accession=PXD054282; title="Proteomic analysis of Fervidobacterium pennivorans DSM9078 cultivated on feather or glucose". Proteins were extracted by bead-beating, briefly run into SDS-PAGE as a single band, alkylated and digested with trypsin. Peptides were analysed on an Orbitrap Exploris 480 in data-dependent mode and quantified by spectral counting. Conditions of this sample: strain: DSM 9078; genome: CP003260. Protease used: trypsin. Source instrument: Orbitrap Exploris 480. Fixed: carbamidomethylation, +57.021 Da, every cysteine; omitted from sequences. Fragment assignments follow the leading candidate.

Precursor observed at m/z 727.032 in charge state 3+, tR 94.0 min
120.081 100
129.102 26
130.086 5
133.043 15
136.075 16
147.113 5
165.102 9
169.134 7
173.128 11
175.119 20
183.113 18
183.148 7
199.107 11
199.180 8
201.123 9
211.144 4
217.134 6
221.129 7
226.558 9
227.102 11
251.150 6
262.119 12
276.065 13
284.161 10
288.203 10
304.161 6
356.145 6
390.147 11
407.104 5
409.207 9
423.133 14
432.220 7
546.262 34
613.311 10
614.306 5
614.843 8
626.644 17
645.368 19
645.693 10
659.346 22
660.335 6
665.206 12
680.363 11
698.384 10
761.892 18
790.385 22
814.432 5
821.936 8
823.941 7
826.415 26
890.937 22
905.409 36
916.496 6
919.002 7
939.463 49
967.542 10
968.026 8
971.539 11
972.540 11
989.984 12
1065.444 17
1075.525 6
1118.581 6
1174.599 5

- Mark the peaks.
  175.119 y1 | 614.843 y11++ | 680.363 y12++ | 761.892 y13++ | 826.415 y14++ | 890.937 y15++ | 939.463 y16++ | 626.644 y16+++ | 989.984 y17++ | 201.123 b2 | 183.113 b2-H2O | 284.161 b3-H2O | 173.128 a2 | 356.145 internal PEE | 136.075 imm(Y)

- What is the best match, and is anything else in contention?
  VTTPEEYMGNIIADLNSRR, probability 99%